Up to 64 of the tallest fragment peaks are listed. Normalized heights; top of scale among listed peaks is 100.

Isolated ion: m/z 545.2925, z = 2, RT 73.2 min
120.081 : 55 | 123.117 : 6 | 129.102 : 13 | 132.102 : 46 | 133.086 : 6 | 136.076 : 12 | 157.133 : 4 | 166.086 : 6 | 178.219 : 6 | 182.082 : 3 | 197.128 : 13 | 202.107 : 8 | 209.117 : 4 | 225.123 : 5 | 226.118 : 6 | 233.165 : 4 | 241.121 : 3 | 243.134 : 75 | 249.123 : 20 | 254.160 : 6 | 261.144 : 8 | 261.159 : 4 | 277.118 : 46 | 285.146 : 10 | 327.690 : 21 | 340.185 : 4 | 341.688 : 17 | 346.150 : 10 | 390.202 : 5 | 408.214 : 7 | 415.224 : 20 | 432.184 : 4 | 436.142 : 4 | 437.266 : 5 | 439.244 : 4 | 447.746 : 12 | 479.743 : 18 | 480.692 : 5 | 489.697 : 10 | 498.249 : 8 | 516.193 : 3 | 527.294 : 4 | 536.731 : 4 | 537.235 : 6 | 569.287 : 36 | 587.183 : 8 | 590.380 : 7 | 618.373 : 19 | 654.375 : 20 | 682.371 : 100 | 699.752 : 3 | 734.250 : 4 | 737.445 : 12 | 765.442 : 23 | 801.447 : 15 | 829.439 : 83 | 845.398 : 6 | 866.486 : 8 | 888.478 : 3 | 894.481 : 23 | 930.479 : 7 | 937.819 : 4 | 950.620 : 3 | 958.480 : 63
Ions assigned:
mz,ion
132.10,y1 +L
261.14,y2 +E
408.21,y3 +F
254.16,b2 +RP
498.25,b4 +PM[Oxidation]
569.29,b5 +A
285.15,b5++
682.37,b6 +I
341.69,b6++
829.44,b7 +F
415.22,b7++
958.48,b8 +E
479.74,b8++
243.13,y2-H2O
390.20,y3-H2O
618.37,b6-CH4SO
765.44,b7-CH4SO
894.48,b8-CH4SO
654.38,a6
801.45,a7
930.48,a8
233.17,internal IF-CO
249.12,internal FE-CO
261.16,internal IF
277.12,internal FE
120.08,immonium F
Peptide candidates:
1. RPPM[Oxidation]AIFEL (0.99)
Mods: oxidation on M4
Calculated mass: 1088.5689 Da
Error: +1.5 ppm
Explained intensity: 75%
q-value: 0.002
From protein: Dual specificity mitogen-activated protein kinase kinase 1 (MAP2K1, Q02750)
Residues: 305-313
Organism: Homo sapiens
Residues the ladder does not order: R1-P2, P3-M4

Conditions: Organism(s): Homo sapiens. Sample details: extract: HLA-I bound peptides (immunoprecipitation). No digest: the peptides were measured without adding a protease. Instrument and fragmentation method: Orbitrap Fusion Lumos, HCD.